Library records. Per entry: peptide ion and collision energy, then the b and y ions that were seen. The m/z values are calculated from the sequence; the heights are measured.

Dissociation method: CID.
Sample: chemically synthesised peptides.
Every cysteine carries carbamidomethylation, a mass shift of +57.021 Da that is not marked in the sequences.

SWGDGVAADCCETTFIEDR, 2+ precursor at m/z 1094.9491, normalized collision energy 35
  419.188,19 "y3"
  446.167,5 "b4"
  503.188,1 "b5"
  532.273,31 "y4"
  585.758,4 "y9^2"
  602.257,9 "b6"
  665.774,2 "y10^2"
  673.294,10 "b7"
  679.341,36 "y5"
  744.331,6 "b8"
  780.389,20 "y6"
  794.324,6 "y13^2"
  859.358,16 "b9"
  872.369,20 "y15^2"
  881.436,27 "y7"
  929.883,11 "y16^2"
  958.393,60 "y17^2"
  1010.479,15 "y8"
  1019.389,19 "b10"
  1051.433,8 "y18^2"
  1170.510,29 "y9"
  1179.419,3 "b11"
  1308.462,12 "b12"
  1330.540,44 "y10"
  1409.510,12 "b13"
  1445.567,87 "y11"
  1510.557,8 "b14"
  1516.604,73 "y12"
  1587.641,100 "y13"
  1657.626,11 "b15"
  1686.710,3 "y14"
  1743.731,14 "y15"
  1770.710,15 "b16"
  1899.752,8 "b17"
  1915.780,2 "y17"

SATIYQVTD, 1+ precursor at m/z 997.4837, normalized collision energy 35
  373.208,2 "b4"
  462.219,8 "y4"
  536.271,6 "b5"
  625.283,13 "y5"
  664.330,19 "b6"
  738.367,4 "y6"
  763.398,100 "b7"
  839.415,5 "y7"
  864.446,47 "b8"
  910.452,2 "y8"

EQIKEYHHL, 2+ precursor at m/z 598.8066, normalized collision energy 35
  258.108,11 "b2"
  269.161,37 "y2"
  371.193,6 "b3"
  406.220,11 "y3"
  413.714,5 "y6^2"
  464.730,2 "b7^2"
  470.256,11 "y7^2"
  499.287,2 "b4"
  533.259,100 "b8^2"
  534.285,12 "y8^2"
  569.283,24 "y4"
  628.330,7 "b5"
  698.326,23 "y5"
  791.393,4 "b6"
  826.421,28 "y6"
  928.452,42 "b7"
  939.505,18 "y7"